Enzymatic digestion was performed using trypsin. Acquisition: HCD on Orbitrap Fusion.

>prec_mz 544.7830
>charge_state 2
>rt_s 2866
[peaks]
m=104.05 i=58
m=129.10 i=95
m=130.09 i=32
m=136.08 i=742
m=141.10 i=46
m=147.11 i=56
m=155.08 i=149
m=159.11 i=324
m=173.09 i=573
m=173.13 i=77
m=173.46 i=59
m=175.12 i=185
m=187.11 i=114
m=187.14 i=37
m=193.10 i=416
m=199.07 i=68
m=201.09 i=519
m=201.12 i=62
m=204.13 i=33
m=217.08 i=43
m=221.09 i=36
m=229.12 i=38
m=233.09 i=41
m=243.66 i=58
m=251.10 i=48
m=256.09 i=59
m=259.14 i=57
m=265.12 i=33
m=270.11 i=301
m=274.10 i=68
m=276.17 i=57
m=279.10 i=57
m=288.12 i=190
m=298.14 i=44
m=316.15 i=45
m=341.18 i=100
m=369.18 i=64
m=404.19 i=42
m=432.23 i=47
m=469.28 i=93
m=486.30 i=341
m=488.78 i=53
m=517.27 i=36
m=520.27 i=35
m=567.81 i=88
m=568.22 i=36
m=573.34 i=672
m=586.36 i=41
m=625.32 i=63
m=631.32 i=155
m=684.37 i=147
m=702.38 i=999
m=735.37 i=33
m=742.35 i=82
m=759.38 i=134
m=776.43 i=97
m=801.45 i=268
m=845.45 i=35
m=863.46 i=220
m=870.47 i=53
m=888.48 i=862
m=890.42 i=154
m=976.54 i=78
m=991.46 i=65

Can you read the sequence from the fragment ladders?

The uncharged mass of the precursor at m/z 544.7830 (2+) is 1087.551 Da.

y ions, from the C-terminus, starting at water plus a proton (19.018):
y1 175.12: +156.10 = R
y2 276.17: +101.05 = T
y4 486.30: +210.13 = a mass that would fit L/I + P
y5 573.34: +87.04 = S
y6 702.38: +129.04 = E
y7 801.45: +99.07 = V
y8 888.48: +87.03 = S
The last y ion falls 200.08 short of MH+, which corresponds to a mass that would fit A + E

b series, reading in from the N-terminus, initial value a proton (1.007):
b2 201.09: +200.08 = a mass that would fit A + E
b3 288.12: +87.03 = S

Together the steps give {200.08}SVES{210.13}TR, with each open stretch written as its mass.

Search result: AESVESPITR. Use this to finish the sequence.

- AE: calculated 200.080, observed 200.08
- PI: calculated 210.137, observed 210.13
Calculated mass 1087.551 Da; observed 1087.551 Da.

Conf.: confident
Marked peaks:
mz,ion
159.11,internal-SV-CO
173.09,a2
175.12,y1
187.11,internal-SV
199.07,internal-ES-H2O
201.09,b2
201.12,internal-VE-CO
217.08,internal-ES
229.12,internal-VE
259.14,y2-NH3
270.11,b3-H2O
276.17,y2
288.12,b3
298.14,internal-ESV-H2O
316.15,internal-ESV
369.18,b4-H2O
469.28,y4-NH3
486.30,y4
573.34,y5
684.37,y6-H2O
702.38,y6
801.45,y7
870.47,y8-H2O
888.48,y8